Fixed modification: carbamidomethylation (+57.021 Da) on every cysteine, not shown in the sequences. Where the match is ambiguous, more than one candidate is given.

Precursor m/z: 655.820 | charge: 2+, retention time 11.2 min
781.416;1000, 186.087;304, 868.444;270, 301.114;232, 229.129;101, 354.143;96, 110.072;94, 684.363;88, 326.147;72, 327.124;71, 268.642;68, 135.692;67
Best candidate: AGGADASPPAAGGSPK, good
Modifications: none; Formula: C54H87N17O21; Calculated monoisotopic mass: 1309.6262 Da; Backbone bonds with an ion: 4 of 15; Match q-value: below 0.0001; Protein match: Nuclease SbcCD, C subunit (sbcC, Q1DDQ3); Species: Myxococcus xanthus; Measured neutral mass: 1309.625 Da; Order not shown by the fragments: A1-G3, A4-A6, P9-K16
Fragment matches: y(9) (781.416); b(3) (186.087); y(10) (868.444); int(GGAD) (301.114); b(5)-H2O (354.143); y(8) (684.363)

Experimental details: The sample under study is from Myxococcus xanthus DK 1622. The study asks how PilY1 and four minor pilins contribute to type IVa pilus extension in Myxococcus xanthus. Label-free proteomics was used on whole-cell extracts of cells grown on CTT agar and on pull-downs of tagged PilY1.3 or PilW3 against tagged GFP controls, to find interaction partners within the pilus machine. Sample conditions: strain: DK1622 derivative. Protein cleavage by trypsin. These spectra were measured on Q Exactive.